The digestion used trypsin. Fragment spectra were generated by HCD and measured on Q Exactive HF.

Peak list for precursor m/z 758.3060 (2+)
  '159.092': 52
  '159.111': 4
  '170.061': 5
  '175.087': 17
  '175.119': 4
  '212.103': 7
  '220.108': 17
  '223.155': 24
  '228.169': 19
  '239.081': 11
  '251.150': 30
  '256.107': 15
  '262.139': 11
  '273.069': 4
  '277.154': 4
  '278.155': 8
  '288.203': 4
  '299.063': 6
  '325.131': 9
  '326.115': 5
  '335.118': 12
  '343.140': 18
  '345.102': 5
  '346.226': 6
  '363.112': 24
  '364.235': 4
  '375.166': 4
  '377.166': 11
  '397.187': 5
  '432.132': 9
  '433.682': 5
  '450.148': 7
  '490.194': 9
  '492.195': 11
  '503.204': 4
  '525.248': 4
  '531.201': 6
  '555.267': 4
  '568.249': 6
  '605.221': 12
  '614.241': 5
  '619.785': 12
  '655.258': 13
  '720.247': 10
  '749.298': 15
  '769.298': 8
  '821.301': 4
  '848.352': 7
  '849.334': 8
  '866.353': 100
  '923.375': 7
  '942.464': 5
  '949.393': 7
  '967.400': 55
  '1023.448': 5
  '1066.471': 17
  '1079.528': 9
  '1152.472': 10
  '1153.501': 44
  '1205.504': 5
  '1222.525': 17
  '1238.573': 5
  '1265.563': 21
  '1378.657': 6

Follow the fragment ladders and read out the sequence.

Precursor m/z 758.3060 at 2+ works out to 1514.597 Da neutral mass.

The y series goes from the C-terminus, and its starting value is water plus a proton (19.018):
y2 262.139: +243.121 = possibly D + K, or R + S
y3 377.166: +115.027 = D
y4 492.195: +115.029 = D
y5 655.258: +163.063 = Y
y6 769.298: +114.040 = N
y7 866.353: +97.055 = P
y8 967.400: +101.047 = T
y9 1066.471: +99.071 = V
y10 1153.501: +87.030 = S
MH+ - last y ion: 362.10 = residues not identified by this step

b-ion ladder, read starting at the N-terminus, from a single proton (1.007):
b ion 363.112: +362.105 = residues not identified by this step
b ion 450.148: +87.036 = S

That gives [362.105 Da]SVTPNYDD[243.121 Da]; these steps do not settle the rest.

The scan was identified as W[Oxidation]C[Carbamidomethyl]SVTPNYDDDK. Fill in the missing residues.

362.105 = W[Oxidation]C[Carbamidomethyl] (calculated 362.105)
243.121 = DK (calculated 243.122)
Peptide mass: 1514.598 Da (calculated).

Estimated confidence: 90%
Ion assignments: 866.353 y7; 967.400 y8; 159.092 immonium W; 1153.501 y10; 363.112 b2; 1066.471 y9; 175.087 a1; 749.298 precursor-H2O++; 655.258 y5; 605.221 int. PNYDD; 335.118 a2; 492.195 y4; 377.166 y3; 262.139 y2; 720.247 int. PNYDDD; 432.132 b3-H2O; 490.194 int. PNYD; 769.298 y6; 849.334 y7-NH3; 212.103 int. PN; 450.148 b3; 949.393 y8-H2O; 848.352 y7-H2O; 568.249 y10-H2O++; 531.201 b4-H2O; 345.102 b2-H2O; 433.682 y7++; 375.166 int. PNY